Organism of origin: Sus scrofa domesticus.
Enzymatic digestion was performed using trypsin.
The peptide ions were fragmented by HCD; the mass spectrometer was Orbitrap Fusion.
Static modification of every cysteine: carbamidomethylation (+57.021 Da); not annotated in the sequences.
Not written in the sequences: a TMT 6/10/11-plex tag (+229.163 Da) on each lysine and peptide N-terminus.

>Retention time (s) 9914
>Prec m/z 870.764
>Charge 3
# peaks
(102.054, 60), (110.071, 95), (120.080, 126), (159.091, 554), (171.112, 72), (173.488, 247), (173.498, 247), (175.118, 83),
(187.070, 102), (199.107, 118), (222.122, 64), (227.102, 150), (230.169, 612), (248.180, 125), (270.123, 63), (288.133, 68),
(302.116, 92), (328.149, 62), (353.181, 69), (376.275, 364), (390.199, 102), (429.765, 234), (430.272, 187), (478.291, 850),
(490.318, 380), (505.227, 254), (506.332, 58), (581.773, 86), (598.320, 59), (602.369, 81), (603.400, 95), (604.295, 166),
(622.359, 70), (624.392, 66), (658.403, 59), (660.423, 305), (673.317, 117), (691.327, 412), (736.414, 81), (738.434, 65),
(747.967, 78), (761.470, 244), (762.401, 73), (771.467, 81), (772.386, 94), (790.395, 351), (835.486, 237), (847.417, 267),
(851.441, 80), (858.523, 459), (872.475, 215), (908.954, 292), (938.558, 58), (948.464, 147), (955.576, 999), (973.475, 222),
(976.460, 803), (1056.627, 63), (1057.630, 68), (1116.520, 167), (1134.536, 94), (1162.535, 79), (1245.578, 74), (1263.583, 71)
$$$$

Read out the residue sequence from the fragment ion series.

The precursor ion at m/z 870.764 carries charge 3+, so its neutral mass is 2609.270 Da.

y series (read from the C-terminus; start 19.018, water plus a proton):
y1 376.275: +357.257 = K(+229.16)
y2 490.318: +114.043 = N
y3 603.400: +113.082 = L/I
y4 660.423: +57.023 = G
y5 761.470: +101.047 = T
y6 858.523: +97.053 = P
y7 955.576: +97.053 = P
y8 1056.627: +101.051 = T
How far from the last y ion to MH+? 1553.65 = a gap, not read here

b ladder, read from the N-terminal end, beginning with a proton (1.007):
b1 390.199: +389.192 = C(+57.02) with the terminal +229.16
b2 505.227: +115.028 = D
b3 604.295: +99.068 = V
b4 691.327: +87.032 = S
b5 790.395: +99.068 = V
b6 847.417: +57.022 = G
b7 976.460: +129.043 = E
b8 1162.535: +186.075 = W
b9 1263.583: +101.048 = T

The complement of y 1056.627 lies 291.07 from b 1263.583: a gap (could be C(+57.02) + M, in either order)

Reading, N- to C-terminus: CDVSVGEWT[gap 291.07]TPPTGLNK (unresolved stretches are given as masses). L stands for leucine or isoleucine, which have the same mass.

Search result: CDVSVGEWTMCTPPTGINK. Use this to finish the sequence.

MC[Carbamidomethyl] weighs 291.071, for the gap of 291.07.
Whole peptide: calculated 2609.269 Da, measured 2609.270.

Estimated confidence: secure
Assignments: 102.054 (immonium E), 159.091 (immonium W), 171.112 (internal-GI), 187.070 (internal-GE), 199.107 (internal-TP), 230.169 (cleaved tag), 270.123 (internal-WT-H2O), 288.133 (internal-WT), 353.181 (internal-PPTG), 376.275 (y1), 390.199 (b1), 429.765 (y6++), 478.291 (y7++), 490.318 (y2), 505.227 (b2), 603.400 (y3), 604.295 (b3), 660.423 (y4), 673.317 (b4-H2O), 691.327 (b4), 761.470 (y5), 762.401 (a5), 772.386 (b5-H2O), 790.395 (b5), 847.417 (b6), 858.523 (y6), 938.558 (y7-NH3), 948.464 (a7), 955.576 (y7), 976.460 (b7), 1056.627 (y8), 1057.630 (y8 isotope), 1134.536 (a8), 1162.535 (b8), 1245.578 (b9-H2O), 1263.583 (b9)